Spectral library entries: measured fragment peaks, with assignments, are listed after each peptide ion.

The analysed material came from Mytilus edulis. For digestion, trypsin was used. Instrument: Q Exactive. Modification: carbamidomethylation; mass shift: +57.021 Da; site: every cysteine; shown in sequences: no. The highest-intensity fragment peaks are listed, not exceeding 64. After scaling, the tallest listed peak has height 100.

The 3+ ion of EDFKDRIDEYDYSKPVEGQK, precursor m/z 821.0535
169.133[6.1] <int PV-28>
175.117[6.9]
181.060[11.0]
197.127[8.5] <int PV>
198.088[4.4]
204.527[3.1]
216.134[7.2] <int SK>
217.080[4.6] <a2>
218.150[4.5]
226.117[4.6]
227.068[4.4] <b2-18>
236.757[4.0]
240.134[4.7]
244.129[3.7] <int KD>
244.165[4.6]
245.075[8.2] <b2>
272.171[5.0]
297.155[5.4]
309.153[5.2]
326.169[7.9] <int PVE>
332.191[8.7] <y3>
443.226[6.5] <y4-18>
461.235[18.9] <y4>
511.250[6.9] <int PVEGQ>
575.787[5.8] <y10^2>
591.770[5.1]
636.780[23.3]
639.349[5.6] <y6-18>
640.330[8.9] <y6-17>
657.356[100.0] <y6>
704.800[20.5] <b11-18^2>
713.810[6.2] <b11^2>
714.303[7.1]
739.702[8.6] <y18^3>
785.449[6.7] <y7>
792.353[9.8]
815.379[27.5] <prec-17^3>
872.475[19.1] <y8>
1001.469[6.4] <b8-18>
1004.494[6.5]
1019.472[17.3] <b8>
1035.520[8.6] <y17^2>
1043.469[6.7]
1115.508[7.4]
1148.520[8.8] <b9>
1150.562[8.4] <y10>
1166.558[8.5] <y19^2>
1182.532[10.4]
1186.533[6.7]
1225.548[7.6]
1408.603[9.3] <b11-18>
1426.618[35.8] <b11>
1590.659[7.8]
1675.641[6.8]
1677.703[8.0]
ID confidence: 99%

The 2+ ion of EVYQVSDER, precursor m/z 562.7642
84.044[20.4] <immonium E-18>
84.081[28.1]
86.096[36.4]
91.054[4.5]
101.071[7.8] <immonium Q>
102.055[16.0] <a1>
110.071[16.4]
112.087[1.8] <immonium R-17>
116.070[5.0]
120.080[10.5]
129.065[3.6]
129.102[29.4]
130.086[7.4]
136.075[100.0] <immonium Y>
143.117[3.7]
147.112[10.4]
156.102[4.6]
157.096[3.6]
158.091[2.3] <y1-17>
159.076[4.1]
171.076[3.4]
175.118[27.2] <y1>
181.096[17.3]
183.112[20.3]
199.070[2.0]
201.123[56.2] <a2>
211.107[8.3] <b2-18>
217.080[4.0]
229.116[12.0] <b2>
234.143[4.6]
241.080[1.8]
258.144[3.5]
259.090[2.3]
269.123[2.0]
275.101[4.1]
287.134[3.6] <y2-17>
292.128[24.9] <int YQ>
304.160[73.0] <y2>
346.175[4.1]
351.007[14.9]
358.170[4.0] <y6-18^2>
369.014[3.1]
374.169[5.9] <b3-18>
389.238[5.3]
391.196[6.2] <int VYQ>
397.165[5.1]
419.186[4.2] <y3>
441.218[6.2]
487.201[1.8]
489.196[4.3] <y4-17>
489.264[1.9]
506.217[34.1] <y4>
604.278[6.4]
605.286[53.7] <y5>
669.271[3.5]
715.332[7.2] <y6-18>
716.315[22.2] <y6-17>
733.341[28.5] <y6>
798.318[8.2]
861.367[3.4]
862.369[6.2]
875.433[3.7]
896.407[42.5] <y7>
991.398[5.5]
ID confidence: 99%

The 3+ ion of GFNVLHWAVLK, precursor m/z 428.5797
91.208[1.5]
92.106[1.6]
97.064[2.2]
98.984[16.5]
100.112[1.3]
103.054[1.4]
110.071[15.8] <immonium H>
120.080[100.0] <immonium F>
122.650[1.2]
123.080[1.8]
129.102[12.9] <y1-18>
130.065[1.7]
130.086[9.4] <y1-17>
141.101[2.3]
147.112[13.5] <y1>
159.091[2.4] <immonium W>
167.055[1.8]
169.096[4.5]
175.118[2.0]
177.102[53.1] <a2>
185.163[1.6]
186.123[17.2] <int NV-28>
205.097[2.7] <b2>
208.952[3.0]
214.118[8.7] <int NV>
223.154[1.6] <int LH-28>
251.150[6.7] <int LH>
254.725[1.3]
258.123[2.8] <int WA>
260.195[8.2] <y2>
267.120[1.7]
283.107[1.2]
296.147[1.5] <int HW-28>
324.143[6.4] <int HW>
357.190[4.8] <int WAV>
359.026[16.2]
359.261[1.8] <y3>
362.730[1.4]
377.172[1.5]
377.221[8.9] <y6^2>
395.182[1.4] <int HWA>
430.301[1.5] <y4>
433.763[3.2] <y7^2>
437.229[2.6] <int LHW>
460.252[3.0]
464.259[2.0] <int NVLH>
488.290[2.4]
494.247[6.6] <int HWAV>
508.268[2.5] <int LHWA>
516.094[1.7]
531.805[2.5] <y9-17^2>
540.326[1.7] <y9^2>
564.438[1.5]
607.334[6.3]
616.379[10.2] <y5>
721.378[5.9]
753.435[10.5] <y6>
820.443[3.2]
866.516[5.5] <y7>
ID confidence: 99%

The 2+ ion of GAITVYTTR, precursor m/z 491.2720
69.070[2.5]
70.065[11.5]
72.081[18.7] <immonium V>
74.060[3.9] <immonium T>
84.045[7.0]
84.081[13.9]
86.097[100.0] <immonium L/I>
87.055[2.2]
88.039[2.9]
101.071[5.7] <a2>
102.055[5.4]
110.071[5.9]
117.065[3.6]
120.081[12.9]
129.065[4.0] <b2>
129.102[17.6]
130.086[7.5]
133.042[3.6]
136.075[21.3] <immonium Y>
143.117[4.8]
145.060[2.3]
147.113[11.7]
169.133[2.3]
171.112[2.1]
173.128[9.4] <int TV-28>
175.119[8.7] <y1>
185.164[14.1]
187.144[6.2] <int IT-28>
193.096[2.8]
197.129[4.0] <int IT-18>
201.123[5.4] <int TV>
207.112[4.3]
213.159[2.4]
215.138[3.2] <int IT>
218.149[3.0]
221.092[2.5]
233.164[3.5]
235.107[3.1]
240.133[3.0]
242.148[4.0] <b3>
258.143[4.7]
276.155[2.6]
303.112[5.2]
311.172[2.3] <y5-18^2>
325.186[3.4] <b4-18>
343.198[1.3] <b4>
350.133[3.0]
360.651[3.6]
367.196[5.1]
375.224[3.6]
377.212[2.7] <y3>
533.306[7.1]
540.277[15.6] <y4>
608.337[3.5]
623.240[2.5]
639.345[10.7] <y5>
646.382[2.5]
668.341[2.5]
720.295[3.6]
724.349[13.1]
740.391[21.1] <y6>
747.441[4.9]
748.424[2.3]
768.368[7.9]
ID confidence: 99%